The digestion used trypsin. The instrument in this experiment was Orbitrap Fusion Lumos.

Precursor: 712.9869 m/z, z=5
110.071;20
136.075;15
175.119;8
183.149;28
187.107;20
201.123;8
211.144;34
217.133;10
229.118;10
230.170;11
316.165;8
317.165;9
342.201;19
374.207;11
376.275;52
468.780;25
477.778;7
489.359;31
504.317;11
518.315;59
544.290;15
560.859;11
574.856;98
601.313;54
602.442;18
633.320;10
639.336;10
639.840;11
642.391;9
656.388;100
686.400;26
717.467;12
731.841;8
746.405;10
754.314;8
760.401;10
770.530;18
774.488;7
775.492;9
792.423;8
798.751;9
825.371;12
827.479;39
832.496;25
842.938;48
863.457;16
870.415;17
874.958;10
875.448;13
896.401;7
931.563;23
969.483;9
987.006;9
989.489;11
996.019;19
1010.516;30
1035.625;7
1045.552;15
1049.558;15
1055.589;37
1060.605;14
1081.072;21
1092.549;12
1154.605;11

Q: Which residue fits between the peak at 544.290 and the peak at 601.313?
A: With a residue mass of 57.021, glycine (G) matches the gap of 57.023.

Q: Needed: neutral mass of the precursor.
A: 3559.898 Da, obtained as 5 × (m/z − 1.00728).

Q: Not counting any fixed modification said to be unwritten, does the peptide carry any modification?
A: Yes. Modification entry: a TMT 6/10/11-plex tag on the N-terminus and a TMT 6/10/11-plex tag on K27.

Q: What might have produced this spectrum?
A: [+229.1629]-AQDGIILDLPLYPTHPQDFHEVDDLIK[+229.1629]
Estimated confidence: 99%

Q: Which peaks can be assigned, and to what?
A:
* 376.275 = y1 +K[+229.1629]
* 489.359 = y2 +I
* 602.442 = y3 +L
* 717.467 = y4 +D
* 832.496 = y5 +D
* 931.563 = y6 +V
* 1060.605 = y7 +E
* 842.938 = y12++
* 1010.516 = y15++ +PTH
* 544.290 = b3 +[+229.1629]-AQD
* 601.313 = b4 +G
* 827.479 = b6 +II
* 1055.589 = b8 +LD
* 342.201 = internal ILD
* 374.207 = internal PLY
* 754.314 = internal PQDFHE
* 110.071 = immonium H
* 136.075 = immonium Y
* 230.170 = whole tag

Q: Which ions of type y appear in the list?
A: y1, y2, y3, y4, y5, y6, y7, y12 and y15.